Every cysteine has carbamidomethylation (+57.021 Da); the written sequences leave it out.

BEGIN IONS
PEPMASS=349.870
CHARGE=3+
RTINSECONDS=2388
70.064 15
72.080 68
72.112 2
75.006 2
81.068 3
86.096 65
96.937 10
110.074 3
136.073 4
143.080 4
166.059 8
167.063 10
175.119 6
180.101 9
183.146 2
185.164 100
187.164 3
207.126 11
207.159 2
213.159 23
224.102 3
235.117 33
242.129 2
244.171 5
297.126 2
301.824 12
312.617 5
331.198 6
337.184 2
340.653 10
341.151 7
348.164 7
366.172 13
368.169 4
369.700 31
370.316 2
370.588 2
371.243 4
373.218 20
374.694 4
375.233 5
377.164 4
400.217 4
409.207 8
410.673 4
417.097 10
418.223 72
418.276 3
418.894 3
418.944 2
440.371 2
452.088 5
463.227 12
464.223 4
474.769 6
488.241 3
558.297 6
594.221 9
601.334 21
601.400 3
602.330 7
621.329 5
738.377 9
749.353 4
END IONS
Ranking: {"VLPHLDPTR": "firm"}
Mods: none; Formula: C47H78N14O13; Monoisotopic mass: 1046.5873 Da; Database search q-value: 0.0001; Taxon: Haloferax mediterranei; Measured neutral mass: 1046.588 Da
Ion assignments: 70.06 [imm. P], 72.08 [imm. V], 86.10 [imm. L/I], 110.07 [imm. H], 175.12 [y1], 185.16 [a2], 213.16 [b2], 235.12 [PH internal], 369.70 [y6++], 373.22 [y3], 418.22 [y7++], 463.23 [PHLD internal], 474.77 [y8++], 488.24 [y4], 601.33 [y5], 738.38 [y6]

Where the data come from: The specimen is from Haloferax mediterranei ATCC 33500. Recorded for this sample: strain: R-4 (ATCC 33500); material: membrane fraction (detergent micelles); genotype: wild type; treatment: anaerobic with 50 mM nitrate (denitrifying); time: 6 days anaerobic incubation; medium: 20% salt water with 0.5% yeast extract; extract: Triton X-100 solubilised membrane proteins; method: reversed-phase peptide LC, positive ESI QTOF, Auto MS/MS. The peptides come from proteins digested with trypsin. Ions fragmented via CID.